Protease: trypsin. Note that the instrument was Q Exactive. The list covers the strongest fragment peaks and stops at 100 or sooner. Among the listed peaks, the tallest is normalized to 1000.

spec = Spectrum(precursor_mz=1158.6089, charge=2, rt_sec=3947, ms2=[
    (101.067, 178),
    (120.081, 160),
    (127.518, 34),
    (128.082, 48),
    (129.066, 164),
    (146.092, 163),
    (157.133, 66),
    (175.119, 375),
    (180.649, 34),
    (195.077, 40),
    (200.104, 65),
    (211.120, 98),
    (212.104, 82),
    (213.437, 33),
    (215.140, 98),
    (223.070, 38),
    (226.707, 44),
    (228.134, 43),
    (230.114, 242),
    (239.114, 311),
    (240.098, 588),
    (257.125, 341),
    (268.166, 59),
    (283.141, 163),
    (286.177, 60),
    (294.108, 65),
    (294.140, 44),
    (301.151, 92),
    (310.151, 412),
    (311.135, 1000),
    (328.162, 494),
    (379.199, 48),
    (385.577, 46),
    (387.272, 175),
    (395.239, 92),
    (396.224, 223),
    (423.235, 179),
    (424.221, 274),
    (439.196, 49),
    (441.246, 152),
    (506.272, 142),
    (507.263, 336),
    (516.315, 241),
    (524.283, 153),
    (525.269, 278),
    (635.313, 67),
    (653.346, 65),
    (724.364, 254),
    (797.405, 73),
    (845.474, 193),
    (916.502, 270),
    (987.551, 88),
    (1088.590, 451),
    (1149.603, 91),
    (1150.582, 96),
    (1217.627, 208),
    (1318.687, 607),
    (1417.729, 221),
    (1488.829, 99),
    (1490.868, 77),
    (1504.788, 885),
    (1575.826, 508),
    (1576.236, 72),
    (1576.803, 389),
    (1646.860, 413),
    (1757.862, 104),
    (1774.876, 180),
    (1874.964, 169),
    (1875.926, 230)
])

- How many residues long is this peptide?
  22 residues long.

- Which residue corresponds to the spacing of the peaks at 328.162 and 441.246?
  Difference 113.084, in line with leucine or isoleucine (L/I) (residue mass 113.084).

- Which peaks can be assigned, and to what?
  175.12 = y1; 200.10 = internal-QA; 212.10 = internal-TQ-H2O; 215.14 = internal-LT; 230.11 = internal-TQ; 239.11 = b2-H2O; 240.10 = b2-NH3; 257.13 = b2; 268.17 = internal-ALT-H2O; 283.14 = internal-TQA-H2O; 286.18 = internal-ALT; 301.15 = internal-TQA; 310.15 = b3-H2O; 311.14 = b3-NH3; 328.16 = b3; 387.27 = y3; 423.24 = b4-H2O; 424.22 = b4-NH3; 441.25 = b4; 516.32 = y4; 524.28 = b5-H2O; 525.27 = b5-NH3; 724.36 = b7-NH3; 845.47 = y7; 987.55 = y9; 1088.59 = y10; 1149.60 = precursor-H2O(2+); 1318.69 = y12; 1504.79 = y14; 1575.83 = y15; 1646.86 = y16

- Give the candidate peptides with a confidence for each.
  QQALTQAASVTETAATVEEIVR (near certain, 99%)

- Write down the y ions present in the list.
  y1, y3, y4, y7, y9, y10, y12, y14, y15 and y16.

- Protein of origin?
  Methyl-accepting chemotaxis protein (HMPREF9195_01424, A0AA87NLM5, Treponema medium), residues 406 to 427 (other genes whose proteins hold it: 2).